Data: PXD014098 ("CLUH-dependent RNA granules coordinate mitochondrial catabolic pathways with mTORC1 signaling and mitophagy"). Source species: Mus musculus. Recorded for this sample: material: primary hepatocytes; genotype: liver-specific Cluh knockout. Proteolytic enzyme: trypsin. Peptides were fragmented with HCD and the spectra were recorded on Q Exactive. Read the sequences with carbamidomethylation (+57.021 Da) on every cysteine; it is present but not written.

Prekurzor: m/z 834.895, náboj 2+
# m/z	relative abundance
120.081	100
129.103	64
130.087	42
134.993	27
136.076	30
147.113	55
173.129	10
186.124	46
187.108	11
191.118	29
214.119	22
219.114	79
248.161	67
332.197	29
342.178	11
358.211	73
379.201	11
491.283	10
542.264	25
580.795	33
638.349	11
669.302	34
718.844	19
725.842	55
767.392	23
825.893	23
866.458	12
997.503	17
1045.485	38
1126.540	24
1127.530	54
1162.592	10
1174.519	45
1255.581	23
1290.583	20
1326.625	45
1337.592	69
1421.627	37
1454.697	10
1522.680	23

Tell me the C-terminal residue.
Lysine (K).

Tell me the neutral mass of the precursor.
1667.775 Da, obtained as 2 × (m/z − 1.00728).

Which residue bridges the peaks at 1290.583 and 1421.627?
Observed 131.044, residue mass 131.040, matched to methionine (M).

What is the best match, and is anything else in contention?
1. FAIYETMRDYMTK (firm, 99%)

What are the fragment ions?
imm. F (120.08), b2 (219.11), y10 (1337.59), y2 (248.16), y1-H2O (129.10), y11++ (725.84), y1 (147.11), b9 (1127.53), y9 (1174.52), y1-NH3 (130.09), y8 (1045.49), b11 (1421.63), y10++ (669.30), imm. Y (136.08), a2 (191.12), b3 (332.20), y4 (542.26), prec-H2O++ (825.89), b12 (1522.68), b10 (1290.58), y3 (379.20)